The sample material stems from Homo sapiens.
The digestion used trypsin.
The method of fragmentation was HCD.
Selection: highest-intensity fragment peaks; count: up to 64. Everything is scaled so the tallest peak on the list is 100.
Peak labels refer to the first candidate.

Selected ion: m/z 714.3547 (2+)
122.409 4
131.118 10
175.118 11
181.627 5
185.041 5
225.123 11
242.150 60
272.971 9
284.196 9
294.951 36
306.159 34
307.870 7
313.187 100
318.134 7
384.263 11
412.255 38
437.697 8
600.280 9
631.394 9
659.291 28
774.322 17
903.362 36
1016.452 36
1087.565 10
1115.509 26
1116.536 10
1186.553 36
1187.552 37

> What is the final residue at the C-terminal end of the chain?
R = arginine.

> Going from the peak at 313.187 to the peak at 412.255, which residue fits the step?
The gap equals 99.068 and corresponds to valine (V), which has a residue mass of 99.068.

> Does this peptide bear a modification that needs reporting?
Yes, record deamidation on Q10.

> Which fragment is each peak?
175.118: y1 +R, 306.159: y2 +M, 659.291: y5 +HSQ[+0.9840], 774.322: y6 +D, 903.362: y7 +E, 1016.452: y8 +L, 1115.509: y9 +V, 1186.553: y10 +A, 242.150: b2 +IQ, 313.187: b3 +A, 412.255: b4 +V, 225.123: b2-NH3, 384.263: a4, 284.196: internal-AVL, 1187.552: y10 iso1

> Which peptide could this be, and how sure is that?
IQAVLEDHSQ[+0.9840]MR, probability 0.99